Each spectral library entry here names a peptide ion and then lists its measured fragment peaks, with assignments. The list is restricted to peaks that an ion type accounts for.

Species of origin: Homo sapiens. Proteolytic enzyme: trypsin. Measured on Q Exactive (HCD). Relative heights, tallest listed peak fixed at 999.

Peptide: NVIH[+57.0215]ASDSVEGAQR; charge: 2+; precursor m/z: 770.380
110.0721 63 imm(H)
175.1191 220 y1
186.1239 494 a2
214.1188 647 b2
266.1255 154 H[+57.0215]A internal
308.1715 217 IH[+57.0215] internal
327.2019 88 b3
431.2365 228 y4
468.1847 32 H[+57.0215]ASD internal
521.2823 314 b4
560.2792 46 y5
592.3222 212 b5
598.2724 57 y11-H2O²⁺
607.2814 999 y11²⁺
663.8238 292 y12²⁺
746.3820 308 y7
761.3810 62 prec-H2O²⁺
761.8680 192 prec-NH3²⁺
794.3814 43 b7
861.4053 60 y8
948.4415 461 y9
1019.4756 682 y10
1109.5237 47 b10
1213.5599 490 y11
Estimated confidence: good